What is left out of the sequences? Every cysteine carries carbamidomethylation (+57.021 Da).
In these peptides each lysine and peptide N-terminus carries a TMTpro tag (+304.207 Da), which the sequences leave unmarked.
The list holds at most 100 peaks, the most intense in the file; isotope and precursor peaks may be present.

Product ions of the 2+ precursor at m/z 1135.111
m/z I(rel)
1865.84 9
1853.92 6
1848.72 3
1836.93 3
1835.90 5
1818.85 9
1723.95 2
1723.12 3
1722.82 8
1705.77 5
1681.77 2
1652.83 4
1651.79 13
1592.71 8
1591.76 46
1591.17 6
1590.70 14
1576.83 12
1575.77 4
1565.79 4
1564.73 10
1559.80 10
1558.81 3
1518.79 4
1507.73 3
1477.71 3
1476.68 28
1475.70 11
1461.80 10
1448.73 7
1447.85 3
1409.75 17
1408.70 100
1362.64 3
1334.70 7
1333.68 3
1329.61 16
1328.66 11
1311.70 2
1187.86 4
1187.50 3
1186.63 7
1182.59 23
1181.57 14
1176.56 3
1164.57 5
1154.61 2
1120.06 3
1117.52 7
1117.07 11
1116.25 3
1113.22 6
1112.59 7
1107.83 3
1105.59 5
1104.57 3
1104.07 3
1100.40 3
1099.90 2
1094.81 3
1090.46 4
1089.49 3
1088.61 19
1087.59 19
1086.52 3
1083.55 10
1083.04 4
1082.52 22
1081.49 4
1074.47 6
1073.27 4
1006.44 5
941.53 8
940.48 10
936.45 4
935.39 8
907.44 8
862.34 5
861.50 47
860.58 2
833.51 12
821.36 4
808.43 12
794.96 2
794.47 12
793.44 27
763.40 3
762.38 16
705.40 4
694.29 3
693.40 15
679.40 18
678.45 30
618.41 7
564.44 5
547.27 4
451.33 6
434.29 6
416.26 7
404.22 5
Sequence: ELASGVPFGTVVGYGDLAGR - confident
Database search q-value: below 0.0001
From protein: Methylated-DNA--protein-cysteine methyltransferase (KY5_1900, A0A291Q5V3)
Taxon: Streptomyces formicae
Neutral mass: 2268.207 Da
Fragment matches: 1408.70 [y14+], 861.50 [b6+], 1087.59 [b8-H2O+], 1409.75 [y14+ isotope], 762.38 [b5+], 1651.79 [y17+], 808.43 [y8+], 833.51 [a6+], 1461.80 [b12+], 940.48 [b7-H2O+], 1564.73 [y16+], 1818.85 [y19-NH3+], 1722.82 [y18+], 907.44 [y9+], 618.41 [b3+], 1334.70 [a11+], 416.26 [y4+], 1853.92 [b16+], 434.29 [b1+], 862.34 [b6+ isotope], 1006.44 [y10+], 1105.59 [b8+], 1705.77 [y18-NH3+], 1164.57 [y12+], 1652.83 [y17+ isotope], 547.27 [b2+], 1518.79 [b13+], 705.40 [b4+], 1565.79 [y16+ isotope], 1090.46 [y11-NH3+], 1507.73 [y15+], 1362.64 [b11+], 763.40 [b5+ isotope], 1681.77 [b14+], 1311.70 [y13+]

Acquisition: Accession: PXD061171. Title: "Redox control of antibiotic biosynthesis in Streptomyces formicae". Organism(s): Streptomyces formicae. Digestion protease: trypsin. MS2 spectra: CID, acquired on Orbitrap Eclipse. Expect fragment mass errors of up to 0.5 m/z.